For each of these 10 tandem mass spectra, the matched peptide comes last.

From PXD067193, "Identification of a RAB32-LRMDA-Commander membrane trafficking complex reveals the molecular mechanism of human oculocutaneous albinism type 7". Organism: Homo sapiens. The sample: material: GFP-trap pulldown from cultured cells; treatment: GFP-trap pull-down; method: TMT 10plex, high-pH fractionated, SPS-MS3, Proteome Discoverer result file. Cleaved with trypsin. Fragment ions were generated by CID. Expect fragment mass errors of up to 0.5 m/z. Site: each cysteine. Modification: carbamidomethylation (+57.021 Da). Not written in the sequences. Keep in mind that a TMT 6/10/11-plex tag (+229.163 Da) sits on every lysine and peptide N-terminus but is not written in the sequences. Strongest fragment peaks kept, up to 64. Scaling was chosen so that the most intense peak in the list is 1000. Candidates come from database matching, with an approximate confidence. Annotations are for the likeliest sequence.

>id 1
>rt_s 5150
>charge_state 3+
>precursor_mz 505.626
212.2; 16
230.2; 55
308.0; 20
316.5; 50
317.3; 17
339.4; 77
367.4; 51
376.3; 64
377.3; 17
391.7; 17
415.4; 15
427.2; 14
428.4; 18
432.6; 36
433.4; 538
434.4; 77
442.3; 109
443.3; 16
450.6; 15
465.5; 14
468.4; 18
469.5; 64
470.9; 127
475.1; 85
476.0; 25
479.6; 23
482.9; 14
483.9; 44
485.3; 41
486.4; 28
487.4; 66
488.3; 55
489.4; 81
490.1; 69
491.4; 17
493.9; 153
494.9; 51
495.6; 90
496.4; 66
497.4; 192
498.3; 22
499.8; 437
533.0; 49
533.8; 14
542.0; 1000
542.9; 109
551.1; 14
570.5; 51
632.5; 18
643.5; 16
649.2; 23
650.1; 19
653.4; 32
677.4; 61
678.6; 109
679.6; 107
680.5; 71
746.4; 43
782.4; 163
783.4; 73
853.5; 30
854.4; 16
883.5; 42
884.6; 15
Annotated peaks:
| m/z | ion |
|---|---|
| 376.3 | y1+ |
| 433.4 | y2+ |
| 367.4 | y5++ |
| 653.4 | b3+ |
| 782.4 | b4+ |
| 883.5 | b5+ |
| 442.3 | b5++ |
| 542.0 | b7++ |
| 487.4 | y3-NH3+ |
| 497.4 | b6-H2O++ |
| 499.8 | precursor-H2O+++ |
| 434.4 | y2+ 13C |
| 783.4 | b4+ 13C |
| 884.6 | b5+ 13C |
Peptide call: FYLETQAGK (99%)
Modified residues: only the fixed ones; Matched intensity: 56%; Backbone bonds with an ion: 5 of 8; Source protein: Citron Rho-interacting kinase (CIT, O14578); Protein's organism: Homo sapiens; Measured neutral mass: 1513.856 Da

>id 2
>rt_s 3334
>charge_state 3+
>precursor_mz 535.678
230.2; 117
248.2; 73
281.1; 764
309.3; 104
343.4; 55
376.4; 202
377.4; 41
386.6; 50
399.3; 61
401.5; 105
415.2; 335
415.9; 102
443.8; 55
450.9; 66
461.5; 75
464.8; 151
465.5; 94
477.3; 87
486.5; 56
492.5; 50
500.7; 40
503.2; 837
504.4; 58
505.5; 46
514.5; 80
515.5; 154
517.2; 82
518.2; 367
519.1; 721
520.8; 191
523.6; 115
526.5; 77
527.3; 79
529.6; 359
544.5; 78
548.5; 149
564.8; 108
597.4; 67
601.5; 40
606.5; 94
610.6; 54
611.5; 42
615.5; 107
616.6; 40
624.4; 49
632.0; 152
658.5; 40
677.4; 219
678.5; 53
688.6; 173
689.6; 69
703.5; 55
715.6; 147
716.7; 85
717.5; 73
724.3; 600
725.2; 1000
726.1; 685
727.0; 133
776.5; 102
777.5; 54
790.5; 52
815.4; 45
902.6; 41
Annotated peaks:
| m/z | ion |
|---|---|
| 376.4 | y1+ |
| 477.3 | y2+ |
| 548.5 | y3+ |
| 677.4 | y4+ |
| 776.5 | y5+ |
| 632.0 | y7++ |
| 343.4 | b1+ |
| 415.2 | b3++ |
| 464.8 | b4++ |
| 529.6 | b5++ |
| 564.8 | b6++ |
| 615.5 | b7++ |
| 606.5 | b7-H2O++ |
| 377.4 | y1+ 13C |
| 678.5 | y4+ 13C |
| 777.5 | y5+ 13C |
Peptide call: LKEVEATK (99%)
Modified residues: only the fixed ones; Matched intensity: 22%; Backbone bonds with an ion: 6 of 7; Source protein: Trichoplein keratin filament-binding protein (TCHP, Q9BT92); Protein's organism: Homo sapiens; Measured neutral mass: 1604.012 Da

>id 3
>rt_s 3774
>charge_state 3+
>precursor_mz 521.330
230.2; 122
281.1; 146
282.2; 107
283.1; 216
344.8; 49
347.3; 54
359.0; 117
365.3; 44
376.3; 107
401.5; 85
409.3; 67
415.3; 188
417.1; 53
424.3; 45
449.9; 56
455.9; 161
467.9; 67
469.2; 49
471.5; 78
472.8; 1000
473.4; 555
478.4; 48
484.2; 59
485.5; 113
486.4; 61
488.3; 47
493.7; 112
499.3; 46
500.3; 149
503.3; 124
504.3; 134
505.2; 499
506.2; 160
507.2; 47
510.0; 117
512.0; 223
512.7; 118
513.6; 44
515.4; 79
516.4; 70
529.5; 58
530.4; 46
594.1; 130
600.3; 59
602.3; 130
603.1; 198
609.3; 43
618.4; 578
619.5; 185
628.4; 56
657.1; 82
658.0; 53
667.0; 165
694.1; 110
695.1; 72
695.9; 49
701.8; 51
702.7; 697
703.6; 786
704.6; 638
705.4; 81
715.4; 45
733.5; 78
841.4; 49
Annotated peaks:
| m/z | ion |
|---|---|
| 376.3 | y1+ |
| 505.2 | y2+ |
| 618.4 | y3+ |
| 733.5 | y4+ |
| 602.3 | y6++ |
| 472.8 | b4++ |
| 600.3 | y3-H2O+ |
| 415.3 | b3++ or y5-NH3++ |
| 594.1 | b6++ or y6-NH3++ |
| 506.2 | y2+ 13C |
| 619.5 | y3+ 13C |
Peptide call: EKIDLEK (95%)
Modified residues: only the fixed ones; Matched intensity: 31%; Backbone bonds with an ion: 5 of 6; Source protein: Centrosomal protein of 85 kDa (CEP85, Q6P2H3); Protein's organism: Homo sapiens; Measured neutral mass: 1560.968 Da

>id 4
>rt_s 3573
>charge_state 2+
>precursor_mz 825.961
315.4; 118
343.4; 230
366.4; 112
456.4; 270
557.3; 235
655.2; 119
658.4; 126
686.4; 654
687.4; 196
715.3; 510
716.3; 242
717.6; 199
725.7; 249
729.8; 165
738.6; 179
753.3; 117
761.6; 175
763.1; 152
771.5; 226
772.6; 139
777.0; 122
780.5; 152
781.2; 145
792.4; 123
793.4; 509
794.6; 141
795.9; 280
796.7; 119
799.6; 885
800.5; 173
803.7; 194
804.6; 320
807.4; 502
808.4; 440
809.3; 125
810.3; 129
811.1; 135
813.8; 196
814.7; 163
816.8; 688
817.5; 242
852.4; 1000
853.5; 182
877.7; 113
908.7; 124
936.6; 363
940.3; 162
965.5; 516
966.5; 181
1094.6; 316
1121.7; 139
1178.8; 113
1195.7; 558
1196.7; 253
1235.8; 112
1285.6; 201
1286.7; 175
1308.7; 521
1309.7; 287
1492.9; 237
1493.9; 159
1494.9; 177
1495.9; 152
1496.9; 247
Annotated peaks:
| m/z | ion |
|---|---|
| 658.4 | y8+ |
| 715.3 | y9+ |
| 852.4 | y10+ |
| 965.5 | y11+ |
| 1094.6 | y12+ |
| 1195.7 | y13+ |
| 1308.7 | y14+ |
| 343.4 | b1+ |
| 456.4 | b2+ |
| 557.3 | b3+ |
| 686.4 | b4+ |
| 799.6 | b5+ |
| 936.6 | b6+ |
| 1121.7 | b9+ |
| 1178.8 | b10+ |
| 1235.8 | b11+ |
| 315.4 | a1+ |
| 771.5 | a5+ |
| 908.7 | a6+ |
| 816.8 | precursor-H2O++ |
| 687.4 | b4+ 13C |
| 716.3 | y9+ 13C |
| 800.5 | b5+ 13C |
| 853.5 | y10+ 13C |
| 966.5 | y11+ 13C |
| 1196.7 | y13+ 13C |
| 1309.7 | y14+ 13C |
Peptide call: LLTEIHGGAGGPSGR (99%)
Modified residues: only the fixed ones; Matched intensity: 56%; Backbone bonds with an ion: 10 of 14; Source protein: Ubiquitin-conjugating enzyme E2 S (UBE2S, Q16763); Protein's organism: Homo sapiens; Measured neutral mass: 1649.907 Da

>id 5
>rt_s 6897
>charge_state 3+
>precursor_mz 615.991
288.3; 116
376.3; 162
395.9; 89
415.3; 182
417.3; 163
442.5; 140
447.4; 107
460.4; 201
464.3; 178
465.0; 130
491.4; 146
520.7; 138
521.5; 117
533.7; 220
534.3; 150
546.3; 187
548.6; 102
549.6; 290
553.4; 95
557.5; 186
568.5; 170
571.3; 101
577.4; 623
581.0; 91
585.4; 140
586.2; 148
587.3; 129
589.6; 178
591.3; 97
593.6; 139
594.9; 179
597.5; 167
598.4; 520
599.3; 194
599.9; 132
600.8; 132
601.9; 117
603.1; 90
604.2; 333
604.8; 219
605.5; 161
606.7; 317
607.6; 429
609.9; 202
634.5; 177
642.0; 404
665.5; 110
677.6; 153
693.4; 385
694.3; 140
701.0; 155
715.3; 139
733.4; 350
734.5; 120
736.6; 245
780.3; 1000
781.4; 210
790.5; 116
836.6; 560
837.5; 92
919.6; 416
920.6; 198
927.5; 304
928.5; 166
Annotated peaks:
| m/z | ion |
|---|---|
| 288.3 | y2+ |
| 417.3 | y3+ |
| 546.3 | y4+ |
| 693.4 | y5+ |
| 927.5 | y7+ |
| 464.3 | y7++ |
| 557.5 | y9++ |
| 606.7 | y10++ |
| 634.5 | b4+ |
| 733.4 | b5+ |
| 790.5 | b6+ |
| 919.6 | b7+ |
| 460.4 | b7++ |
| 836.6 | b13++ |
| 642.0 | b10-H2O++ |
| 577.4 | b9++ or b3+ |
| 780.3 | y6+ or b12++ |
| 694.3 | y5+ 13C |
| 734.5 | b5+ 13C |
| 920.6 | b7+ 13C |
| 928.5 | y7+ 13C |
Peptide call: IYAGVGEFSFEEIR (99%)
Modified residues: only the fixed ones; Matched intensity: 47%; Backbone bonds with an ion: 9 of 13; Source protein: Mitotic checkpoint serine/threonine-protein kinase BUB1 beta (BUB1B, O60566); Protein's organism: Homo sapiens; Measured neutral mass: 1844.951 Da

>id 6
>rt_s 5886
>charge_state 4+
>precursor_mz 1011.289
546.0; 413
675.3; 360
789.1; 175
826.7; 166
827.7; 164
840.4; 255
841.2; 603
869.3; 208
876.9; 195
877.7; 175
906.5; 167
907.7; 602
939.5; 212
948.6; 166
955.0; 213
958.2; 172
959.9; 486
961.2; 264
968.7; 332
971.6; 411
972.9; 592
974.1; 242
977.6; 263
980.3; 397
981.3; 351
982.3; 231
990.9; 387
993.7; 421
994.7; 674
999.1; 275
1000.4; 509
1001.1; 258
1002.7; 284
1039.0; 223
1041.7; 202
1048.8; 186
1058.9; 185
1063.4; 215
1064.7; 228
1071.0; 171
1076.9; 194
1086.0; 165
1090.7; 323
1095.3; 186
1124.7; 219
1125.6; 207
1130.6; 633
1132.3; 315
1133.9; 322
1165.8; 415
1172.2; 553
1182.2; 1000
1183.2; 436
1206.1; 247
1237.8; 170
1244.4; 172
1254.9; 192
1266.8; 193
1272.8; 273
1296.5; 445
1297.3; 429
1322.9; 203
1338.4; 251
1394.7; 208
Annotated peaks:
| m/z | ion |
|---|---|
| 1090.7 | y7+ |
| 546.0 | y7++ |
| 1000.4 | y15++ |
| 1133.9 | y18++ |
| 1182.2 | y19++ |
| 907.7 | y20+++ |
| 1130.6 | y26+++ |
| 1322.9 | b10+ |
| 1071.0 | b16++ |
| 1237.8 | b19++ |
Peptide call: SSHLPTEVIEKPPAVPVSFEFSDAKDENER (90%)
Modified residues: only the fixed ones; Matched intensity: 22%; Backbone bonds with an ion: 8 of 29; Source protein: Microtubule-associated protein 1B (MAP1B, P46821); Protein's organism: Homo sapiens; Measured neutral mass: 4041.127 Da

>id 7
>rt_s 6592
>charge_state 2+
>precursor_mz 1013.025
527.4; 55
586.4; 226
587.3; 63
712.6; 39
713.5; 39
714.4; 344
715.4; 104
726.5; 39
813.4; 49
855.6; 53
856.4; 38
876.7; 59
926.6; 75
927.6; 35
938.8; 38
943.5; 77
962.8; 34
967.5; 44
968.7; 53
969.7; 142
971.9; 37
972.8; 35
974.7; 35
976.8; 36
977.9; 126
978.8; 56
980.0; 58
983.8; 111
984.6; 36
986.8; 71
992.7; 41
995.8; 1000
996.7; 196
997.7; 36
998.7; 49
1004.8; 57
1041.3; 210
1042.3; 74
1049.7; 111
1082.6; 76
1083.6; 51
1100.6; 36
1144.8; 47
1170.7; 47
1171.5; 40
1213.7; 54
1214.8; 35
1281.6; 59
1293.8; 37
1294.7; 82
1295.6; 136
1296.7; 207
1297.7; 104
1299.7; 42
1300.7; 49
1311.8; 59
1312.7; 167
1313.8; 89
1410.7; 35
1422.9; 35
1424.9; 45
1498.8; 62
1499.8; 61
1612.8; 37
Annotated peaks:
| m/z | ion |
|---|---|
| 943.5 | y7+ |
| 1170.7 | y9+ |
| 714.4 | y11++ |
| 1498.8 | y12+ |
| 527.4 | b3+ |
| 726.5 | b5+ |
| 855.6 | b6+ |
| 983.8 | b7+ |
| 1082.6 | b8+ |
| 1281.6 | y10-H2O+ |
| 1410.7 | y11-NH3+ |
| 984.6 | b7+ 13C |
| 1083.6 | b8+ 13C |
| 1171.5 | y9+ 13C |
| 1499.8 | y12+ 13C |
Peptide call: ALLAQEQVSFFEEER (99%)
Modified residues: only the fixed ones; Matched intensity: 20%; Backbone bonds with an ion: 6 of 14; Source protein: Citron Rho-interacting kinase (CIT, O14578); Protein's organism: Homo sapiens; Measured neutral mass: 2024.035 Da

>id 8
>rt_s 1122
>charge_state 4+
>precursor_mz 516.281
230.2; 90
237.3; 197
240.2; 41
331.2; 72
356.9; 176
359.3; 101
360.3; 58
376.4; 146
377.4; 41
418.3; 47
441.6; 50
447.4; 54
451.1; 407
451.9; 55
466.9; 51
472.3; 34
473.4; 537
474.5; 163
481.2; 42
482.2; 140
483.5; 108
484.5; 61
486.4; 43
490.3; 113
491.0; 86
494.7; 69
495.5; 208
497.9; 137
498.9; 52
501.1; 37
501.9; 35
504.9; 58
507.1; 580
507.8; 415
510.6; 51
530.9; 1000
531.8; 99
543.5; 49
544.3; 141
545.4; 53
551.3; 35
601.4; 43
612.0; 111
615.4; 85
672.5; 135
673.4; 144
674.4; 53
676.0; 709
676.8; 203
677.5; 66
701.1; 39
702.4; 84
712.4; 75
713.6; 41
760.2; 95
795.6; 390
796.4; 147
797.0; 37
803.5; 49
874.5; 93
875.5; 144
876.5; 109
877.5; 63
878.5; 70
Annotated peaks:
| m/z | ion |
|---|---|
| 376.4 | y1+ |
| 473.4 | y2+ |
| 237.3 | y2++ |
| 544.3 | y3+ |
| 615.4 | y4+ |
| 712.4 | y5+ |
| 551.3 | b3+ |
| 543.5 | b7++ |
| 612.0 | b8++ |
| 676.0 | b9++ |
| 451.1 | b9+++ |
| 483.5 | b10+++ |
| 760.2 | b11++ |
| 507.1 | b11+++ |
| 795.6 | b12++ |
| 530.9 | b12+++ |
| 359.3 | y1-NH3+ |
| 356.9 | y5++ or b7-H2O+++ |
| 377.4 | y1+ 13C |
| 474.5 | y2+ 13C |
| 545.4 | y3+ 13C |
| 713.6 | y5+ 13C |
Peptide call: SYAPYHHHQPAAPK (99%)
Modified residues: only the fixed ones; Matched intensity: 59%; Backbone bonds with an ion: 8 of 13; Source protein: Forkhead box protein C2 (FOXC2, Q99958); Protein's organism: Homo sapiens; Measured neutral mass: 2061.095 Da

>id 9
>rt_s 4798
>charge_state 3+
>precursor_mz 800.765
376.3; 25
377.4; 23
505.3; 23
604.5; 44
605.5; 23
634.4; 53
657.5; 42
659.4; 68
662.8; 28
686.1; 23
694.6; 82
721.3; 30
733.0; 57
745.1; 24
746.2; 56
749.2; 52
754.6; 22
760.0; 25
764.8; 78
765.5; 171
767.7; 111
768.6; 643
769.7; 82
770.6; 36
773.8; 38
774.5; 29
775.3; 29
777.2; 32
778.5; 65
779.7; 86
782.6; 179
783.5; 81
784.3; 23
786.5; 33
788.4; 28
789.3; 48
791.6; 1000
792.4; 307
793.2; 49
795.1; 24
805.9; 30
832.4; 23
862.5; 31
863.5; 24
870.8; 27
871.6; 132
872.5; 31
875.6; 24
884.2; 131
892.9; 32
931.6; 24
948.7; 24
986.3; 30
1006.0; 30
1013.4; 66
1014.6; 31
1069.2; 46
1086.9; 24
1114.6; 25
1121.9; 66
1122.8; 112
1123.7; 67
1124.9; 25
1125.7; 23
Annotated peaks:
| m/z | ion |
|---|---|
| 376.3 | y1+ |
| 505.3 | y2+ |
| 634.4 | y3+ |
| 749.2 | y4+ |
| 871.6 | y10++ |
| 659.4 | b4+ |
| 788.4 | b5+ |
| 694.6 | b8++ |
| 884.2 | b11++ |
Peptide call: SLNDEKLETYDEEK (90%)
Modified residues: only the fixed ones; Matched intensity: 12%; Backbone bonds with an ion: 7 of 13; Source protein: Serine protease FAM111B (FAM111B, Q6SJ93); Protein's organism: Homo sapiens; Measured neutral mass: 2399.273 Da

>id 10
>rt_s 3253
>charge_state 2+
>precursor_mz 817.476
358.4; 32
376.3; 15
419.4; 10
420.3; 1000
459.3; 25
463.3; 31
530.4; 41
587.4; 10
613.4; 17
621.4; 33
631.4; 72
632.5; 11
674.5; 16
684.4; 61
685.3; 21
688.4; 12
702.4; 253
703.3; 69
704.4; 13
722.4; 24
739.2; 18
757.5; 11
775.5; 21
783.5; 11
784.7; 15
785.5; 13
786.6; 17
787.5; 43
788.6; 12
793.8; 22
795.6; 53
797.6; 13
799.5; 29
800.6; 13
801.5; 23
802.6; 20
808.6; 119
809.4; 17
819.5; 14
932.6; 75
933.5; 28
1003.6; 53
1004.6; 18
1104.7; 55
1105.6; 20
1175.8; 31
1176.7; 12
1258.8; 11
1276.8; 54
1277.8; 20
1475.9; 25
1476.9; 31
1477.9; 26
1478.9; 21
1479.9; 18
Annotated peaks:
| m/z | ion |
|---|---|
| 463.3 | y2+ |
| 621.4 | y4+ |
| 722.4 | y5+ |
| 932.6 | y7+ |
| 1003.6 | y8+ |
| 1104.7 | y9+ |
| 1175.8 | y10+ |
| 1276.8 | y11+ |
| 459.3 | b2+ |
| 530.4 | b3+ |
| 631.4 | b4+ |
| 702.4 | b5+ |
| 801.5 | y6-H2O+ |
| 613.4 | b4-H2O+ |
| 684.4 | b5-H2O+ |
| 787.5 | a6+ |
| 808.6 | precursor-H2O++ |
| 632.5 | b4+ 13C |
| 685.3 | b5-H2O+ 13C |
| 703.3 | b5+ 13C |
| 933.5 | y7+ 13C |
| 1004.6 | y8+ 13C |
| 1105.6 | y9+ 13C |
| 1176.7 | y10+ 13C |
| 1277.8 | y11+ 13C |
Peptide call: QTATALPTGTSK (90%)
Modified residues: only the fixed ones; Matched intensity: 44%; Backbone bonds with an ion: 8 of 11; Source protein: E3 ubiquitin-protein ligase SIAH1 (SIAH1, Q8IUQ4); Protein's organism: Homo sapiens; Measured neutral mass: 1632.937 Da